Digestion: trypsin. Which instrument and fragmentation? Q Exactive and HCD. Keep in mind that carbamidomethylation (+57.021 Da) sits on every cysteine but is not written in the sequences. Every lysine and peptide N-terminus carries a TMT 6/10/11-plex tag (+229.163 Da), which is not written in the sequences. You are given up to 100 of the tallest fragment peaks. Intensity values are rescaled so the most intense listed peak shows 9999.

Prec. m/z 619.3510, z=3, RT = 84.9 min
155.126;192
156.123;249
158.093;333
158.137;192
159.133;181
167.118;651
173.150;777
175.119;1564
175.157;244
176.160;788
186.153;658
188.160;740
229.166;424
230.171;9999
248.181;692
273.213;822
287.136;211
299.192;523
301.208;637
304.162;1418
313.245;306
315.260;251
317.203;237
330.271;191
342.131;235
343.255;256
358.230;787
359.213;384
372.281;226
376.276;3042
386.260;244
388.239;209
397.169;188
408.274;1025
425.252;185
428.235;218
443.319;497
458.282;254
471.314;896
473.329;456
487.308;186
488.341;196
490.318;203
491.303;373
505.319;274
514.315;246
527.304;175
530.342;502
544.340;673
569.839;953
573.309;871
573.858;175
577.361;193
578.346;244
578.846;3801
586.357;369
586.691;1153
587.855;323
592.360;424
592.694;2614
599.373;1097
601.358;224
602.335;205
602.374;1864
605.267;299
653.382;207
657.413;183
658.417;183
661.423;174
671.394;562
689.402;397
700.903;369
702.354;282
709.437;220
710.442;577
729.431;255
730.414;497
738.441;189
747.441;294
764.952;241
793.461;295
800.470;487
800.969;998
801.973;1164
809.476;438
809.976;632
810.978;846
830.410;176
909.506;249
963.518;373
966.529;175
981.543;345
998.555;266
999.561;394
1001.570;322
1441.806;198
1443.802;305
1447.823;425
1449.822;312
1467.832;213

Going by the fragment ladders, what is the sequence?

The precursor ion (m/z 619.3510, charge 3+) has a neutral mass of 1855.031 Da.

The y series goes from the C-terminus, and its starting value is water plus a proton (19.018):
y1 376.276: +357.258 = K(+229.16)
y2 505.319: +129.043 = E
y3 602.374: +97.055 = P
Difference between MH+ and the last y ion: 1253.66 = an unresolved gap

From a start of one proton (1.007), the b ions read from the N-terminal end:
b1 301.208: +300.201 = A with the terminal +229.16
b2 358.230: +57.022 = G
b3 471.314: +113.084 = L/I
b4 599.373: +128.059 = Q
b5 730.414: +131.041 = M

Given the precursor mass, the b ion at 730.414 and the y ion at 602.374 break bonds that are 524.26 apart: an unresolved gap

Sequence with mass gaps: AGLQM(524.26 Da)PEK. L stands for leucine or isoleucine, which have the same mass.

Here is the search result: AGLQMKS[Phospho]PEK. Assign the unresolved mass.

The gap of 524.26 is K[TMT6plex]S[Phospho], calculated 524.256.
Whole peptide: calculated 1855.025 Da, measured 1855.031.

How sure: 99%
Fragment annotation:
230.171: tag ion
273.213: a1
301.208: b1
358.230: b2
376.276: y1
443.319: a3
471.314: b3
487.308: y2-18
505.319: y2
544.340: b6^2
578.846: b7-98^2
586.691: precursor-98^3
599.373: b4
602.374: y3
671.394: y4-98
729.431: y9-98^2
730.414: b5